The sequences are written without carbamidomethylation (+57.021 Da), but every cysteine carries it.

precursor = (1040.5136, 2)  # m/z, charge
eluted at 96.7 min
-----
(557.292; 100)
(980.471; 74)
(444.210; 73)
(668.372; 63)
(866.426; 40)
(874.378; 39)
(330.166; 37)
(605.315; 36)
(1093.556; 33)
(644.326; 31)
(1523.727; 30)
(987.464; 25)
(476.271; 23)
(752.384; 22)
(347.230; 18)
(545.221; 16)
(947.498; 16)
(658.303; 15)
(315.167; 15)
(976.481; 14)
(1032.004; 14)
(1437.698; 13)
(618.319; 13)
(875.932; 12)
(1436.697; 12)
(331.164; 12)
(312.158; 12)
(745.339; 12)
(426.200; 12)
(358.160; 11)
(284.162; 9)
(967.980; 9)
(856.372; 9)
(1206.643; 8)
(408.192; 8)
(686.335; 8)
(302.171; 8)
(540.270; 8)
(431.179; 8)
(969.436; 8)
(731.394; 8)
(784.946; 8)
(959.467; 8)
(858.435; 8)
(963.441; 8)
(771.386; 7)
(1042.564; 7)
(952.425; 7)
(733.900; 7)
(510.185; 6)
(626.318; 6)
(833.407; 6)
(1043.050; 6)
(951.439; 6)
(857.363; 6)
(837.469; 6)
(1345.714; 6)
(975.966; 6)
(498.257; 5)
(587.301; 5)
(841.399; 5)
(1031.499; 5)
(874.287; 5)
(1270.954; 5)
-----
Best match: [Acetyl]-SSINLSDDLLNNFEESIK
Match confidence: almost certain, 99%
PTMs: acetylation on the N-terminus
Molecular formula: C89H142N22O35
Calculated mass: 2079.0008 Da
Explained intensity: 69%
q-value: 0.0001
Observed mass: 2079.013 Da
Order taken from the database: S1-I3, S16-K18
Peak assignments: 557.292 [b5]; 980.471 [y8]; 444.210 [b4]; 866.426 [y7]; 874.378 [b8]; 330.166 [b3]; 605.315 [y5]; 1093.556 [y9]; 644.326 [b6]; 1523.727 [y13]; 987.464 [b9]; 476.271 [y4]; 752.384 [y6]; 347.230 [y3]; 315.167 [internal SIN]; 1032.004 [prec-NH3(2+)]; 1437.698 [y12 M+1]; 875.932 [y15(2+)]; 1436.697 [y12]; 312.158 [b3-H2O]; 426.200 [b4-H2O]; 856.372 [b8-H2O]; 1206.643 [y10]; 302.171 [a3]; 540.270 [b5-NH3]; 431.179 [internal LSDD]; 959.467 [a9]; 963.441 [y8-NH3]; 626.318 [b6-H2O]; 587.301 [y5-H2O]; 1031.499 [prec-H2O(2+)]

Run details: The sample derives from Adineta vaga. Sample details: material: whole animal soluble protein extract. Digestion of the proteins employed trypsin. Data acquired on timsTOF Pro.